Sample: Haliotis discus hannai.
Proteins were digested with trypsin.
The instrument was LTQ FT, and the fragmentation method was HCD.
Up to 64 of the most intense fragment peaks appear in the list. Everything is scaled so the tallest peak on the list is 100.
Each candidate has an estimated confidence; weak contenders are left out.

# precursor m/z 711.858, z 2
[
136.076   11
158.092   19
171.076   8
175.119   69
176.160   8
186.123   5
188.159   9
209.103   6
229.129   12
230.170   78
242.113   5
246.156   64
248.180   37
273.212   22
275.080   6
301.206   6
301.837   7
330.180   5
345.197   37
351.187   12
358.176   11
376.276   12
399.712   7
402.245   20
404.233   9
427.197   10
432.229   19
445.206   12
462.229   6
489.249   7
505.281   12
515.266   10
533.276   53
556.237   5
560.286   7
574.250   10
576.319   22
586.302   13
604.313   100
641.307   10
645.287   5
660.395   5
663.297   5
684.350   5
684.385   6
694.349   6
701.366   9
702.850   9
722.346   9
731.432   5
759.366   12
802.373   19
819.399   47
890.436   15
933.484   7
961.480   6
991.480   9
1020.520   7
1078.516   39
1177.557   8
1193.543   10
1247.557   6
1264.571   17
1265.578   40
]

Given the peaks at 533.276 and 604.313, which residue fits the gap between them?
Gap of 71.037 observed, consistent with residue mass 71.037 for alanine (A).

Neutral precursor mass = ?
1421.701 Da. Working: subtract the proton mass 1.00728 from the m/z, then multiply by 2.

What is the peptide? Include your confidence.
  (tmt)-DSTAPPYSEAR - confident

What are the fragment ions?
Y immonium (136.076); y1-17 (158.092); y1 (175.119); y2-17 (229.129); whole tag (230.170); y2 (246.156); b1 (345.197); y3-17 (358.176); a2 (404.233); b2 (432.229); y4-17 (445.206); y4 (462.229); a3 (505.281); b3-18 (515.266); b3 (533.276); int(PPYSE) (574.250); a4 (576.319); b4-18 (586.302); b4 (604.313); int(PPYSEA) (645.287); b5 (701.366); precursor-18^2 (702.850); y6 (722.346); y7-17 (802.373); y7 (819.399); y8 (890.436); a7 (933.484); b7 (961.480); y9 (991.480); y10 (1078.516); b9 (1177.557)

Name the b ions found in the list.
b1, b2, b3, b4, b5, b7 and b9.

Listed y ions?
y1, y2, y4, y6, y7, y8, y9 and y10.